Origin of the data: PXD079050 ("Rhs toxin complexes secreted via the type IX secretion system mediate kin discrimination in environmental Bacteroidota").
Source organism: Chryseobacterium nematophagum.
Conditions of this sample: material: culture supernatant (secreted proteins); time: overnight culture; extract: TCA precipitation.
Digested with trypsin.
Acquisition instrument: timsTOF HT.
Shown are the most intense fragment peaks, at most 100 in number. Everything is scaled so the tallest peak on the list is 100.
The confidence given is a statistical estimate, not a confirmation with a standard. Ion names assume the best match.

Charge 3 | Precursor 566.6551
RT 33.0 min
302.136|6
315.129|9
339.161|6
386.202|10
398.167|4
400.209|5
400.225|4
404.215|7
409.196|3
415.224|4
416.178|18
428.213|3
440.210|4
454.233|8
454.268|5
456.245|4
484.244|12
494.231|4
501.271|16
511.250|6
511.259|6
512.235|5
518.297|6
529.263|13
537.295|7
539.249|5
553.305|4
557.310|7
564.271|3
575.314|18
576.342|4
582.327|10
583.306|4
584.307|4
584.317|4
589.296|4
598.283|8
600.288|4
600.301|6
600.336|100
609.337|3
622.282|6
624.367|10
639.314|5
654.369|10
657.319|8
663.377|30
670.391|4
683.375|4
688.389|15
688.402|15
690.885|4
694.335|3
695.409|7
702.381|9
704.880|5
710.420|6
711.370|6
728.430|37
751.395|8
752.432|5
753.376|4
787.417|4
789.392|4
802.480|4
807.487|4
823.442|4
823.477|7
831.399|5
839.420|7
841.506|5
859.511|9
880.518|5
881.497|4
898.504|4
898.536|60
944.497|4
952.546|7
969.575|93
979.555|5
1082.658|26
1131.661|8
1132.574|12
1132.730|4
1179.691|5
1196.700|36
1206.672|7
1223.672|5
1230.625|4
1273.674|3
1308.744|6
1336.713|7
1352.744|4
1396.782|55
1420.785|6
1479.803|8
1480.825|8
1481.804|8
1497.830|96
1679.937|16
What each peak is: [(302.136, "int(TAE)"), (315.129, "int(AEN)"), (386.202, "y(3)-H2O"), (404.215, "y(3)"), (416.178, "int(TAEN)"), (428.213, "int(AENI)"), (454.233, "int(PVEQ)"), (454.268, "int(KPVE)"), (484.244, "b(5)-H2O"), (582.327, "y(5)-H2O"), (583.306, "y(5)-NH3"), (598.283, "b(6)-H2O"), (600.336, "y(5)"), (654.369, "y(12)-H2O²⁺"), (663.377, "y(12)²⁺"), (710.420, "y(6)-H2O"), (711.370, "b(7)-H2O"), (728.430, "y(6)"), (839.420, "b(9)-H2O"), (880.518, "y(8)-H2O"), (898.536, "y(8)"), (952.546, "y(9)-NH3"), (969.575, "y(9)"), (1082.658, "y(10)"), (1196.700, "y(11)"), (1396.782, "y(13)"), (1497.830, "y(14)")]
Shortlist:
#1 SLTAENIAGIKPVEQK (confidence 99%)
PTMs: none
Formula: C74H128N20O25
Calculated mass: 1696.9359 Da
Error: +4.4 ppm
Share of listed intensity explained: 60%
Backbone bonds with an ion: 10 of 15